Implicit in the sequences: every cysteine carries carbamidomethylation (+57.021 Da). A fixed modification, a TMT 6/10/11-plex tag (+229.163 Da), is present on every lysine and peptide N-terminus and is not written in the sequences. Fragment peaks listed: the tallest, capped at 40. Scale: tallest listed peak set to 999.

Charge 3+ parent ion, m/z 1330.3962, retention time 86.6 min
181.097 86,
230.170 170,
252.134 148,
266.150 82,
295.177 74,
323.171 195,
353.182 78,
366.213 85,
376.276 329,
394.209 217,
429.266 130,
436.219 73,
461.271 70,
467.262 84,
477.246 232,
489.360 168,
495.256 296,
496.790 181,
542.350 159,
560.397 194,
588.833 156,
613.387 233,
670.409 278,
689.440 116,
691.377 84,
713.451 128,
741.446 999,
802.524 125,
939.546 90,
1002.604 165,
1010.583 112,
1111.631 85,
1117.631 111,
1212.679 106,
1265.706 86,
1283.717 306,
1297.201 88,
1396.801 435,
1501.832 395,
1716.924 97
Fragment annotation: 376.28 (y1 +K), 489.36 (y2 +L), 560.40 (y3 +A), 689.44 (y4 +E), 802.52 (y5 +L), 1002.60 (y7 +AE), 1117.63 (y8 +D), 1501.83 (y12), 1716.92 (y14 +SQ), 1297.20 (y24^2+), 429.27 (b2 +AQ), 542.35 (b3 +L), 613.39 (b4 +A), 670.41 (b5 +G), 741.45 (b6 +A), 939.55 (b8 +PT), 1010.58 (b9 +A), 1111.63 (b10 +T), 1212.68 (b11 +T), 1283.72 (b12 +A), 1396.80 (b13 +L), 1265.71 (b12-18), 713.45 (a6), 252.13 (internal-PPG), 323.17 (internal-PPGA), 394.21 (internal-PPGAA), 495.26 (internal-PPGAAT), 230.17 (whole tag)
Possible identities:
- AQLAGAPTATTALPPGAATPVSVSQPSTVDAELEALK (confidence 99%)
Molecular formula: C170[13C]8H296N42[15N]2O58; Monoisotopic mass: 3988.1774 Da; Precursor error: -2.7 ppm; Backbone bonds with an ion: 20 of 36; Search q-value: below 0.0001; From protein: Membrane-associated 30 kD protein-like (Synpcc7942_0794, Q31Q43); Location: 215-251; Order not fixed by the main ion series: A1-Q2, P7-T8, P14-V23, S24-Q25, P26-V29, A31-E32

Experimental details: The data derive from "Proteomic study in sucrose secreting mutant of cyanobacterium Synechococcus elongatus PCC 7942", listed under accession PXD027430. Species sampled: Synechococcus elongatus PCC 7942 = FACHB-805. Proteomic analysis of a Synechococcus elongatus PCC 7942 strain engineered for inducible sucrose secretion, to see how sucrose export changes the proteome. Samples were TMT-labelled and pooled, so the single run holds several conditions mixed together. Experimental condition: strain: PCC 7942. Peptides were produced with trypsin as the protease. Instrument used: Q Exactive HF.